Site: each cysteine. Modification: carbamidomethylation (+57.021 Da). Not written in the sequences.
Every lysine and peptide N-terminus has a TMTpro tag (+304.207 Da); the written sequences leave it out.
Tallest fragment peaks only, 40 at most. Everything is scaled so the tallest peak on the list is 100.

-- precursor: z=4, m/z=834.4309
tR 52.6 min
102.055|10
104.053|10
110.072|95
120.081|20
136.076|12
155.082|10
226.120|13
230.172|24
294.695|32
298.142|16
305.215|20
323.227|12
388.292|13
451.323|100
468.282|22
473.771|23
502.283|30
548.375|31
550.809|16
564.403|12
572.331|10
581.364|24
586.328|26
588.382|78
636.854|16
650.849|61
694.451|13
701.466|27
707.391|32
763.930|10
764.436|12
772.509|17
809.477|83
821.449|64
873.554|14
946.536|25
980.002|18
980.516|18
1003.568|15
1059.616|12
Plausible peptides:
1. YILDHGPAELLDMADSETGETALHK (prob. 90%)
Mods: only the fixed ones; Formula: C134[13C]14H234N32[15N]4O48S; Calculated monoisotopic mass: 3333.7048 Da; Precursor error: -3.1 ppm; Intensity explained: 84%; Taxon: Mus musculus; Neutral mass: 3333.694 Da; Order taken from the database: M13-D15, S16-T18, G19-E20
Peak assignments: 102.055 -> E immonium, 104.053 -> M immonium, 110.072 -> H immonium, 136.076 -> Y immonium, 155.082 -> internal-GP, 226.120 -> internal-GPA, 294.695 -> y2²⁺, 298.142 -> internal-PAE, 305.215 -> intact tag, 451.323 -> y1, 468.282 -> b1, 473.771 -> b5²⁺, 502.283 -> b6²⁺, 550.809 -> b7²⁺, 581.364 -> b2, 586.328 -> b8²⁺, 588.382 -> y2, 650.849 -> b9²⁺, 694.451 -> b3, 701.466 -> y3, 707.391 -> b10²⁺, 763.930 -> b11²⁺, 764.436 -> b11²⁺ M+1, 772.509 -> y4, 809.477 -> b4, 821.449 -> b12²⁺, 873.554 -> y5, 946.536 -> b5, 980.002 -> b15²⁺, 1059.616 -> y7

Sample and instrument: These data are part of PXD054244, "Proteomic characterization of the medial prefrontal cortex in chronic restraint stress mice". The sample material stems from Mus musculus. Sample details: material: medial prefrontal cortex. The digesting enzyme was trypsin. Tandem mass spectra were obtained on Orbitrap Fusion Lumos.